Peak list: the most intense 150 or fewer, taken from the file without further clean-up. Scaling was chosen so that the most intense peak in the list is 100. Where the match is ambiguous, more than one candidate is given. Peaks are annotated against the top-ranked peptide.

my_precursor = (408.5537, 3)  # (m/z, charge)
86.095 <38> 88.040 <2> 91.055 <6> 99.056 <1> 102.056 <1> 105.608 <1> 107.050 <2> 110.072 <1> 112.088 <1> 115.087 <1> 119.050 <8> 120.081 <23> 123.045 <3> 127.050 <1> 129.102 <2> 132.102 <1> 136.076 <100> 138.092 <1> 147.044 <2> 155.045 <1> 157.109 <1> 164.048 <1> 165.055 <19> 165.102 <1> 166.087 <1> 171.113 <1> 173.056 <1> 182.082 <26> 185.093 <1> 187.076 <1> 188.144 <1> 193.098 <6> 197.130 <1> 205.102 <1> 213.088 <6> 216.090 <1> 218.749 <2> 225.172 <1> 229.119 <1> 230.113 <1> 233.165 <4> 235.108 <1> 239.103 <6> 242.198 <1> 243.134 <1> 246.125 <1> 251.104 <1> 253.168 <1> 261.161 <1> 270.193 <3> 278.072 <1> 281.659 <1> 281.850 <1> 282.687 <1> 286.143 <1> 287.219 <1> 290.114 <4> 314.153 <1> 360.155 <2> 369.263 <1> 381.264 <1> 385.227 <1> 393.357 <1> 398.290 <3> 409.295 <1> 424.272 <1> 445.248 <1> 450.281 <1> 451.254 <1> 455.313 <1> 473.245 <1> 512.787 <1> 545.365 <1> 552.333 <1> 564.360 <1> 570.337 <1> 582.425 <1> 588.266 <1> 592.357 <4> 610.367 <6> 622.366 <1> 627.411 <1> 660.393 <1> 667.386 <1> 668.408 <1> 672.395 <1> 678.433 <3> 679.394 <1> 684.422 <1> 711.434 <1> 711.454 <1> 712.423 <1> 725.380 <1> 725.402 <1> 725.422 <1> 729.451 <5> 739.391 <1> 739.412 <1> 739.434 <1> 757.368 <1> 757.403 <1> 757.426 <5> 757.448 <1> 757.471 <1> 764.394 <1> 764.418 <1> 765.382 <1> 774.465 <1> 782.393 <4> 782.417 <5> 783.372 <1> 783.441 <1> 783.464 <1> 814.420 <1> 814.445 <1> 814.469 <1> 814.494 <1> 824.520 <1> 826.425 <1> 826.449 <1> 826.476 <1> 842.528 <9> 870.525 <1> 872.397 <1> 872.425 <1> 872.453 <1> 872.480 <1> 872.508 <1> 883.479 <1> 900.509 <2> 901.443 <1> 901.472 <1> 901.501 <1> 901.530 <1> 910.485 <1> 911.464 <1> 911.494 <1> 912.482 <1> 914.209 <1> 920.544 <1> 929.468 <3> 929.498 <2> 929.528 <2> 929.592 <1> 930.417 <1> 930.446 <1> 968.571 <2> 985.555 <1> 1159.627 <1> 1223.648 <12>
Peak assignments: 136.076 [imm. Y], 86.095 [imm. L/I], 182.082 [y1], 120.081 [imm. F], 1223.648 [precursor], 842.528 [a7], 213.088 [internal-PD], 610.367 [b5], 239.103 [y2], 757.426 [b6], 592.357 [b5-H2O], 233.165 [internal-FI-CO], 398.290 [b3], 270.193 [b2], 88.040 [imm. D], 360.155 [internal-PDF], 870.525 [b7], 739.412 [b6-H2O], 112.088 [imm. R-NH3], 261.161 [internal-FI], 985.555 [b8], 185.093 [internal-PD-CO], 242.198 [a2], 253.168 [b2-NH3], 229.119 [internal-ID], 381.264 [b3-NH3], 286.143 [internal-IDG], 512.787 [b9-H2O²⁺], 173.056 [internal-DG], 588.266 [internal-PDFID]
Peptide call: RLKPDFIDGY
Reliability: 99%
Modified residues: none
Formula: C57H86N14O16
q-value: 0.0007
From protein: UDP-N-acetylglucosamine--peptide N-acetylglucosaminyltransferase 110 kDa subunit (OGT, O15294)
Position in protein: 117-126

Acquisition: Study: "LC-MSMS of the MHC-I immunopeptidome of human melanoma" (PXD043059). The biological material was derived from Homo sapiens. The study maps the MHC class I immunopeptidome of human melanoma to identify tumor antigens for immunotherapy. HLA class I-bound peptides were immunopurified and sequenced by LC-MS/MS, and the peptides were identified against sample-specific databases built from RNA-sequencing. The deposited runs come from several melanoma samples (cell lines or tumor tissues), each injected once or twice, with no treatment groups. The sample: extract: MHC class I immunoprecipitated peptides. Sample preparation did not include digestion with a protease. Data acquired on orbitrap.